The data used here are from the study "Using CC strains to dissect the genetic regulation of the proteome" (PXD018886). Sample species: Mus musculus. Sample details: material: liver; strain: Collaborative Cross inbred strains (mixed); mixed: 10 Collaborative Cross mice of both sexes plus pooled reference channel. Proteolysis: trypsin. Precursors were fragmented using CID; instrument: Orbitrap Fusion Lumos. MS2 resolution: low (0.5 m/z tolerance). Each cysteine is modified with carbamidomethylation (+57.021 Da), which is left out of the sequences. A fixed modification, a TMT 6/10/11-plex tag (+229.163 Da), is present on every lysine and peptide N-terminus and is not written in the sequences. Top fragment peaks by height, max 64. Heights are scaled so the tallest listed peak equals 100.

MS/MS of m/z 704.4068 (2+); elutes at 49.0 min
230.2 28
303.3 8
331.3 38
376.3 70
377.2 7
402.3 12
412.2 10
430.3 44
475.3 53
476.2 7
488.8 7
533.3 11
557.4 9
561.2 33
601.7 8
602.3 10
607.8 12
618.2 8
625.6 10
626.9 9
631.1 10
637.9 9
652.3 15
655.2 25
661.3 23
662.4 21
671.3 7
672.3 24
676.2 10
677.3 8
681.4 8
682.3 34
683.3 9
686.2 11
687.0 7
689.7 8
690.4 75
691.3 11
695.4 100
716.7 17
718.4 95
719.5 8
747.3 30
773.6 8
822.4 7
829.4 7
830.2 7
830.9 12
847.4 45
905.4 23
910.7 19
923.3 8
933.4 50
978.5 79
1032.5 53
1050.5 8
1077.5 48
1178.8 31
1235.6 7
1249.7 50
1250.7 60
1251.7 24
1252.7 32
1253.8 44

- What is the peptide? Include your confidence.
  TVMEGWVK
Probability: 0.99
Other candidates: -

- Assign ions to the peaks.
  376.3 → y1
475.3 → y2
661.3 → y3
718.4 → y4
847.4 → y5
978.5 → y6
1077.5 → y7
331.3 → b1
430.3 → b2
561.2 → b3
690.4 → b4
747.3 → b5
933.4 → b6
1032.5 → b7
829.4 → y5-H2O
412.2 → b2-H2O
672.3 → b4-H2O
402.3 → a2
533.3 → a3
905.4 → a6
695.4 → precursor-H2O^2
377.2 → y1 isotope
476.2 → y2 isotope
691.3 → b4 isotope
719.5 → y4 isotope

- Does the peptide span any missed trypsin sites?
  None present.